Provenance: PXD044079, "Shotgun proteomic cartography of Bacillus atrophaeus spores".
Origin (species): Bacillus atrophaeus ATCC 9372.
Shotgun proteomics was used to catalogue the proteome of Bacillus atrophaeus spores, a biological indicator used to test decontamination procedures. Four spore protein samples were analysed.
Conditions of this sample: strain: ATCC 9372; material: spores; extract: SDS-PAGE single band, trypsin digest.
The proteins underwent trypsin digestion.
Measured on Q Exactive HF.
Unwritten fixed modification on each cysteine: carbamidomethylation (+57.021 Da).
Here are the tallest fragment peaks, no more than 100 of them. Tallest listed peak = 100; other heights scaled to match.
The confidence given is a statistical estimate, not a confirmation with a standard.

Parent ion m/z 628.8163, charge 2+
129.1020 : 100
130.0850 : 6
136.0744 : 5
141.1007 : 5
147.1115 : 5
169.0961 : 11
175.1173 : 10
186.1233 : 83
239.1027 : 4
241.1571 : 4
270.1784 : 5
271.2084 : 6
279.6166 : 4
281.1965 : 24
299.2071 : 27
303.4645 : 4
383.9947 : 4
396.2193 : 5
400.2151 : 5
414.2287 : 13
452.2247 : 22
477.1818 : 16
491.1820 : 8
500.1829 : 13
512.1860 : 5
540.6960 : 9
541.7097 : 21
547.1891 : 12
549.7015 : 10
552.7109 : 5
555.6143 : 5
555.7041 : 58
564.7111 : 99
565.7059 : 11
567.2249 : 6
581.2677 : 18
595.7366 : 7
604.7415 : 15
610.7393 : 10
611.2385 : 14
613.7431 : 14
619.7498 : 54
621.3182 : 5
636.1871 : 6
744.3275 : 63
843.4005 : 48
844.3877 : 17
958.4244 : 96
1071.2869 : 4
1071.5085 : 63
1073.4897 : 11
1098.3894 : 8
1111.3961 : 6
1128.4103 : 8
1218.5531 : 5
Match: GKIDVYEGYGR (prob. 0.99)
Modifications: none
Chemical formula: C56H85N15O18
Calculated monoisotopic mass: 1255.6197 Da
Precursor mass error: -1.3 ppm
Bond coverage: 7 of 10
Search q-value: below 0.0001
Source protein: Dihydrolipoyl dehydrogenase (BATR1942_10335, A0ABN3ZAN1)
Protein's organism: Bacillus atrophaeus
Measured neutral mass: 1255.618 Da
Interpreted peaks: 136.0744: imm(Y), 169.0961: b2-NH3, 175.1173: y1, 186.1233: b2, 271.2084: a3, 281.1965: b3-H2O, 299.2071: b3, 396.2193: b4-H2O, 414.2287: b4, 452.2247: y4, 581.2677: y5, 744.3275: y6, 843.4005: y7, 958.4244: y8, 1071.5085: y9